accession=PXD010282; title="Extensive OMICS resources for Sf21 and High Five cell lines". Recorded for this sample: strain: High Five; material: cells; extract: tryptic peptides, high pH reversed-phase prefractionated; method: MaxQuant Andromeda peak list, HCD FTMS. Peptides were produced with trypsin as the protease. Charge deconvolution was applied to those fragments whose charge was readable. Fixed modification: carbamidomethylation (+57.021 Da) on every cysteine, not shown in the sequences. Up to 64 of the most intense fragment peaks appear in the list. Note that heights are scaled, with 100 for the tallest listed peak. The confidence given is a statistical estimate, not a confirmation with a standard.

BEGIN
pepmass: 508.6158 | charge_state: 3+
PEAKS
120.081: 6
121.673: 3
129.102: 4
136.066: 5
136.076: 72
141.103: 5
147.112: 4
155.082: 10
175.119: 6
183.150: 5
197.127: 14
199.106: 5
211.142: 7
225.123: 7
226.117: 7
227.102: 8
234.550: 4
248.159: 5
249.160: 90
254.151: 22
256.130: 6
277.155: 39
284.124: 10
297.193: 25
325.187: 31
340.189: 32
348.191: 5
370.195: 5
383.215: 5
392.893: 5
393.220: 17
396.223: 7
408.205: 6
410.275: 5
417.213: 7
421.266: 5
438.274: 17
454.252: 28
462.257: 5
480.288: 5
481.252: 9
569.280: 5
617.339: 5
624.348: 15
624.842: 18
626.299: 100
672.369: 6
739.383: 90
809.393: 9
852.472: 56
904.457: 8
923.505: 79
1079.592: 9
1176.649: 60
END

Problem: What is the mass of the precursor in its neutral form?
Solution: The calculation (m/z − 1.00728) × 3 returns 1522.826 Da.

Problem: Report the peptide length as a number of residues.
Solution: 15 residues in total.

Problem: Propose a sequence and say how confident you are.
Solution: YIAPGVALIGDAAHR
Confidence: very high

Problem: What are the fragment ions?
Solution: imm. Y 136.08 | int. PG 155.08 | y_1 175.12 | int. APG 226.12 | a_2 249.16 | int. PGV 254.15 | b_2 277.16 | int. APGV 325.19 | b_3 348.19 | y_7^2 370.20 | y_3 383.22 | int. PGVAL 438.27 | y_4 454.25 | y_9^2 462.26 | y_5 569.28 | y_13^2 624.35 | y_6 626.30 | b_7 672.37 | y_7 739.38 | y_8 852.47 | y_9 923.51 | y_11 1079.59 | y_12 1176.65

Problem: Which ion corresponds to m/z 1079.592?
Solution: The m/z 1079.592 peak is y_11, meaning the last 11 residues (GVALIGDAAHR), charge 1+.